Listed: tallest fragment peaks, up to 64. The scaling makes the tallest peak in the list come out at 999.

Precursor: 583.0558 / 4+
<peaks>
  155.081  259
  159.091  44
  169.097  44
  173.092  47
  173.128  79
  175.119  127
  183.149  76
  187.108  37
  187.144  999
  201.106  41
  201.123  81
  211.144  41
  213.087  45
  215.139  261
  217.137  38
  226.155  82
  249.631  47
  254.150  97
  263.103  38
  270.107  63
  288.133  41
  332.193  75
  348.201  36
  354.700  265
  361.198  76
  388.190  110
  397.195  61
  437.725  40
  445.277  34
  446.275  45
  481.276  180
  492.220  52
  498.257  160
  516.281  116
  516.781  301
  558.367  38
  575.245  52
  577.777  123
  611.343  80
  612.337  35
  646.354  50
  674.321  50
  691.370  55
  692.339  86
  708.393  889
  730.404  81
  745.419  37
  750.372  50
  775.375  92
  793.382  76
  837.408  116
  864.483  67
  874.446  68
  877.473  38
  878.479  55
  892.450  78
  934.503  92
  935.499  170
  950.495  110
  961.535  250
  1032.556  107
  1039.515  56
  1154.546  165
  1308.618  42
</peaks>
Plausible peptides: {"TLPAGEHTVTVFDPGVPLHWR": "probable, 90%"}
Mods: none; Formula: C108H161N29O29; Theoretical neutral mass: 2328.2015 Da; Mass error: -3.2 ppm; Intensity explained: 60%; Bonds covered: 8 of 20; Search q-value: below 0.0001; Species: Ruegeria pomeroyi; Measured neutral mass: 2328.194 Da; Order not shown by the fragments: T1-L2, P3-D13, G15-V16
Explained peaks: 155.08 is int(PG), 159.09 is imm W, 169.10 is int(PA), 173.13 is int(TV-CO), 175.12 is y1+, 183.15 is int(LP-CO), 187.14 is a2+, 201.12 is int(TV), 211.14 is int(LP), 213.09 is int(DP), 215.14 is b2+, 249.63 is y3++, 254.15 is int(PGV), 263.10 is int(FD), 270.11 is int(DPG), 348.20 is int(PLH), 354.70 is y5++, 361.20 is y2+, 481.28 is y8++, 492.22 is int(PAGEH), 498.26 is y3+, 611.34 is y4+, 691.37 is y5-NH3+, 708.39 is y5+, 864.48 is y7+, 961.54 is y8+

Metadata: The study's record names Alteromonas macleodii and Ruegeria pomeroyi DSS-3. Conditions of this sample: strain: DSS-3; material: cells; medium: glucose + acetate. The proteins were cleaved with trypsin. Measurements were performed with Orbitrap Fusion as the instrument.